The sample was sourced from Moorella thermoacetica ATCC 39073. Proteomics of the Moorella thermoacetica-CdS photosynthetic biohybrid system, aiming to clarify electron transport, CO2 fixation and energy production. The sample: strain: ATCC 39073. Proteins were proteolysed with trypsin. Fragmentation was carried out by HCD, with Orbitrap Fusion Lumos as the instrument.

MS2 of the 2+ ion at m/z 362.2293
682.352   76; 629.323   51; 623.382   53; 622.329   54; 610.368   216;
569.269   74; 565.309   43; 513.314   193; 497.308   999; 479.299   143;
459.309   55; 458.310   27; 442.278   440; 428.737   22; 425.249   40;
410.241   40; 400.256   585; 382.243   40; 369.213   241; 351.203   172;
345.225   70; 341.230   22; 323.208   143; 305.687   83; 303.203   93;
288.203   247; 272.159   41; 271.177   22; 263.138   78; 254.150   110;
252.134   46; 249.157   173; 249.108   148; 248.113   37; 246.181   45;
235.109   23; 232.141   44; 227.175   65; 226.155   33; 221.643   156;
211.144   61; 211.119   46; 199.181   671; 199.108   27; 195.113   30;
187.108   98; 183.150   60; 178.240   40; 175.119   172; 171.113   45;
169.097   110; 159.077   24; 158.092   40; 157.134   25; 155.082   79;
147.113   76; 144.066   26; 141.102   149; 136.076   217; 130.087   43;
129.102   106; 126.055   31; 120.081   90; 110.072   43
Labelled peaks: 175.12 -> y1 +R, 232.14 -> y2 +G, 345.23 -> y3 +L, 442.28 -> y4 +P, 221.64 -> y4++, 513.31 -> y5 +A, 610.37 -> y6 +P, 305.69 -> y6++, 211.14 -> b2 +IP, 158.09 -> y1-NH3, 425.25 -> y4-NH3, 183.15 -> a2
Top candidate: IPAPLGR
Confidence in the match: almost certain, 99%
Modifications: none
Chemical formula: C33H58N10O8
Calculated monoisotopic mass: 722.4439 Da
Error: +0.2 ppm
Intensity explained: 21%
Backbone bonds with an ion: 6 of 6
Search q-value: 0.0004
Measured neutral mass: 722.444 Da